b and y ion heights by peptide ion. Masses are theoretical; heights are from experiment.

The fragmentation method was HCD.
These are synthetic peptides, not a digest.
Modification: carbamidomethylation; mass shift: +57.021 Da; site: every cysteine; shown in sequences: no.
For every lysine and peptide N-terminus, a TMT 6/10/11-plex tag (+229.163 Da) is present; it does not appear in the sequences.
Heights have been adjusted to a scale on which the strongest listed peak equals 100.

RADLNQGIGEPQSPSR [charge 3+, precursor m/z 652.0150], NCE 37
175.12	10	y1
193.64	2	b1++
262.15	1	y2
286.67	57	b3++
336.18	21	y6++
343.21	3	b4++
359.20	13	y3
400.23	20	b5++
429.21	6	y8++
446.24	20	y4
464.26	32	b6++
492.77	87	b7++
549.32	21	b8++
572.34	12	b3
574.29	11	y5
577.83	24	b9++
642.35	40	b10++
671.35	100	y6
685.42	4	b4
690.88	3	b11++
754.90	5	b12++
798.42	3	b13++
799.46	13	b5
800.39	7	y7
857.41	70	y8
890.46	3	b15++
927.52	4	b6
970.50	11	y9
984.54	20	b7
1027.52	21	y10
1097.63	2	b8
1154.65	3	b9
1155.58	4	y11
1269.62	2	y12
1283.69	6	b10
1382.70	5	y13

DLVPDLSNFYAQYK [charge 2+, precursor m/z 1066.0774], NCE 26
458.28	12	b2
557.35	100	b3
769.43	25	b5
1362.73	25	y9
1574.81	75	y11

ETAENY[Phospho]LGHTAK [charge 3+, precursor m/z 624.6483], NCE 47
343.21	6	y4++
359.21	50	b1
376.28	79	y1
447.31	100	y2
460.26	52	b2
531.30	53	b3
548.36	99	y3
660.34	79	b4
685.42	9	y4
742.44	18	y5
757.37	7	y11++
774.38	98	b5
855.52	2	y6
1017.41	15	b6
1130.50	3	b7
1187.52	4	b8

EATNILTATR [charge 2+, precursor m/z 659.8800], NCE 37
175.12	51	y1
276.17	4	y2
347.20	5	y3
359.21	33	b1
430.25	15	b2
448.25	9	y4
531.30	12	b3
561.34	9	y5
645.34	100	b4
674.42	7	y6
758.42	82	b5
788.46	14	y7
871.51	36	b6
889.51	20	y8
960.55	55	y9
972.56	23	b7
1043.59	8	b8

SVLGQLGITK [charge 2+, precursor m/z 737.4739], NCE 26
317.20	19	b1
376.28	36	y1
416.27	61	b2
477.32	55	y2
529.35	61	b3
586.38	19	b4
647.43	100	y4
714.43	53	b5
760.51	45	y5
827.52	69	b6
884.54	14	b7
945.59	76	y7
997.62	59	b8
1058.68	53	y8
1098.67	12	b9
1157.75	19	y9